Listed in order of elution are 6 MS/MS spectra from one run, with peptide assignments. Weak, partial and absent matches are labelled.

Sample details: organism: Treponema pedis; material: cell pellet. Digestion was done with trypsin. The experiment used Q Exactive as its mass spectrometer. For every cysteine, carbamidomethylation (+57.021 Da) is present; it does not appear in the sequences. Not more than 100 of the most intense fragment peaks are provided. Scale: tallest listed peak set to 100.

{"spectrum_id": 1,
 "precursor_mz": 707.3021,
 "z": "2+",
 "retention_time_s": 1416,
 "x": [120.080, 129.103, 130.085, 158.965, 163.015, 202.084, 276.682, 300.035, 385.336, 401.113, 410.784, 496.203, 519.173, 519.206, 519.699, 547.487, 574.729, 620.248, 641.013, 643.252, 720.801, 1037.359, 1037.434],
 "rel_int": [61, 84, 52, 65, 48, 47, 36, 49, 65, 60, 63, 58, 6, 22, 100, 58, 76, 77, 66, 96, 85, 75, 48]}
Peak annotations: -
Potential peptides: no confident match

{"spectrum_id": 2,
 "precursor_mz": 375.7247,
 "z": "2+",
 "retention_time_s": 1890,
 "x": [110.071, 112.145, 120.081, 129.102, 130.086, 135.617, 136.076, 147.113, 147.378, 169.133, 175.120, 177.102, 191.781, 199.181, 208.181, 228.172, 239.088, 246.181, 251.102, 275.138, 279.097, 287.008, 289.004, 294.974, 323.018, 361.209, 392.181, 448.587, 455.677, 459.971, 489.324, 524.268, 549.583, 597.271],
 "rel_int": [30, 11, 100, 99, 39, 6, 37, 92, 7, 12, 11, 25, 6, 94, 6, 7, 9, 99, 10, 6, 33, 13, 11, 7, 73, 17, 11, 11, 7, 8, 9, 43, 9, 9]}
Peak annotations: -
Potential peptides: not identified

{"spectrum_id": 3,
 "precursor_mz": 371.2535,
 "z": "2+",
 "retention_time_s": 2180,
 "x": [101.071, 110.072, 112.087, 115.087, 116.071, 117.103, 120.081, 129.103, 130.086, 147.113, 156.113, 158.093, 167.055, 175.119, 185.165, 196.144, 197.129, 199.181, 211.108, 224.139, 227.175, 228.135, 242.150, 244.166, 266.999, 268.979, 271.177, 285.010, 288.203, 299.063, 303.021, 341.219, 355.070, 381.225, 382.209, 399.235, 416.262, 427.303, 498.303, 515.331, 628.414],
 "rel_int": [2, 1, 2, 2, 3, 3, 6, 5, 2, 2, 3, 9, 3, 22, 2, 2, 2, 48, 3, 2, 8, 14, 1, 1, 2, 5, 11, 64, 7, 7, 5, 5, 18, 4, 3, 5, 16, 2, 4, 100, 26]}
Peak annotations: 175.119: y1, 416.262: y4, 515.331: y5, 628.414: y6, 227.175: b2, 158.093: y1-NH3, 399.235: y4-NH3, 498.303: y5-NH3, 199.181: a2, 242.150: internal-ALG, 341.219: internal-VALG, 112.087: Imm-R-NH3
Potential peptides:
* ILVALGR (confidence 0.65)
* ILVAGLR (confidence 0.05)
* none of these (confidence 0.30)
These differ by one swap of neighbours.

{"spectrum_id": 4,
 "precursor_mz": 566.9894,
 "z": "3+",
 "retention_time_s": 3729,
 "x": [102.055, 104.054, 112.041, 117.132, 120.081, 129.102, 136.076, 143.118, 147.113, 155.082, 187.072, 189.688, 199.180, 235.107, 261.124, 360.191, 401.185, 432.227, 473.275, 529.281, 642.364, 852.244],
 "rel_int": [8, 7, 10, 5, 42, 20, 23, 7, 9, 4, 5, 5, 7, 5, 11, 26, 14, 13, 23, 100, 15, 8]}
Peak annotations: 147.113: y1, 432.227: y4, 529.281: y5, 642.364: y6, 473.275: b4, 129.102: y1-H2O, 261.124: y2-NH3, 155.082: internal-PG, 187.072: internal-GE, 360.191: internal-PYV, 102.055: Imm-E, 104.054: Imm-M, 136.076: Imm-Y
Potential peptides:
* IPYVITAGEIIPPGMK (confidence 0.90)
Molecular formula: C80H131N17O21S; Theoretical neutral mass: 1697.9426 Da; Precursor error: +2.2 ppm

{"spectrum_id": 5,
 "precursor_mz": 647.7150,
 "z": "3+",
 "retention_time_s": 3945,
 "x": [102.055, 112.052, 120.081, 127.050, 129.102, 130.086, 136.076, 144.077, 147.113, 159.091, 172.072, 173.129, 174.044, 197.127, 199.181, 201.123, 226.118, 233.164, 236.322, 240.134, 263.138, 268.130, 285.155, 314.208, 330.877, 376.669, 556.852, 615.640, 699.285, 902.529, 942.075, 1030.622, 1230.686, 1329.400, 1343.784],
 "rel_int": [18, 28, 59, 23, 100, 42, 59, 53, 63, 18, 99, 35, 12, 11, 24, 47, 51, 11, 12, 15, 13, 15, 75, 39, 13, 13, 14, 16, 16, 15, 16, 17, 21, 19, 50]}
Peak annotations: 147.113: y1, 902.529: y8, 1030.622: y9, 1230.686: y11, 1343.784: y12, 172.072: b2, 285.155: b3, 129.102: y1-H2O, 130.086: y1-NH3, 268.130: b3-NH3, 144.077: a2, 314.208: internal-LLS, 102.055: Imm-E
Potential peptides:
* NGLLSIIAEKDSVVELIK (confidence 0.90)
Molecular formula: C87H153N21O28; Theoretical neutral mass: 1940.1194 Da; Precursor error: +1.9 ppm

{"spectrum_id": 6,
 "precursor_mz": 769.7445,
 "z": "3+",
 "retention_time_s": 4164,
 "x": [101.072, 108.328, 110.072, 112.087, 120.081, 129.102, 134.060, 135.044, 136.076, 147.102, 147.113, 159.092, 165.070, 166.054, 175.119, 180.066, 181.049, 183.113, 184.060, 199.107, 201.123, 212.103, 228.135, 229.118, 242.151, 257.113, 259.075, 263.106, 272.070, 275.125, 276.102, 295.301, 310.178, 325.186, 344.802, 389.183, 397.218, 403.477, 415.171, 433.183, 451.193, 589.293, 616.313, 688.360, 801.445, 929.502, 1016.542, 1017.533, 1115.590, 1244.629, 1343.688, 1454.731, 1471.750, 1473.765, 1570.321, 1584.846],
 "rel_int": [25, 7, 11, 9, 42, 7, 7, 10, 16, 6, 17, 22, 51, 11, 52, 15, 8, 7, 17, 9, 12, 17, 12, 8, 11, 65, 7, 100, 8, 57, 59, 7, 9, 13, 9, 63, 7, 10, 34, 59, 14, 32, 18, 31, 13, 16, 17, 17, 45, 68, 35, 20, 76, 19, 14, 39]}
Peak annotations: -
Potential peptides: no reliable match